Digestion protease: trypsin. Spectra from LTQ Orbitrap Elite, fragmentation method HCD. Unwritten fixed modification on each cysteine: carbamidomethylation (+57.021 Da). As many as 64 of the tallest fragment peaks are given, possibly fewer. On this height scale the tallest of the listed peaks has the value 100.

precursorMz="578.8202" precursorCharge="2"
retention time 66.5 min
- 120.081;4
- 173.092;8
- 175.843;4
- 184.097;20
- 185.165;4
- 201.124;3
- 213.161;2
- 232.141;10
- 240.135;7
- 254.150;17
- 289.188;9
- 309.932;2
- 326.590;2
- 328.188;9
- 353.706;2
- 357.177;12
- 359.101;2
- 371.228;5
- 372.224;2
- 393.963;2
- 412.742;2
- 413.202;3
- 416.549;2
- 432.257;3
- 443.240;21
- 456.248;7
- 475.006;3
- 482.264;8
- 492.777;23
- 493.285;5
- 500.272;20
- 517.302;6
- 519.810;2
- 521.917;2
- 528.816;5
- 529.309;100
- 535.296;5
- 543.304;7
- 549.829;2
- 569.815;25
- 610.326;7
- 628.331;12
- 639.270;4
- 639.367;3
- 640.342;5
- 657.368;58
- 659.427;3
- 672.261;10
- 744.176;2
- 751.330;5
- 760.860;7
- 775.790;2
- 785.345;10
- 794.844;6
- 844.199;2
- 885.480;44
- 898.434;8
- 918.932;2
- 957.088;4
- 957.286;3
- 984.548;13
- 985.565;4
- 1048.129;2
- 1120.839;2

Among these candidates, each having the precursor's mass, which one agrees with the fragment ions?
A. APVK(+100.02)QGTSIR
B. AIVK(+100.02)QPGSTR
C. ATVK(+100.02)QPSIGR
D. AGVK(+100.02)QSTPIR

Result: C, ATVK(+100.02)QPSIGR. The number of matched b and y ions is 1 for A, 1 for B, 12 for C and 2 for D.

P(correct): 90%
Ions assigned: b2 = 173.092, int(TV) = 201.124, y2 = 232.141, b3-18 = 254.150, int(VK(+100.02)) = 328.188, int(K(+100.02)Q) = 357.177, y4 = 432.257, y7(2+) = 443.240, int(VK(+100.02)Q) = 456.248, b4-18 = 482.264, y8(2+) = 492.777, b4 = 500.272, y5 = 529.309, y9(2+) = 543.304, precursor-18(2+) = 569.815, b5-18 = 610.326, b5 = 628.331, y6-17 = 640.342, y6 = 657.368, y7 = 885.480, y8 = 984.548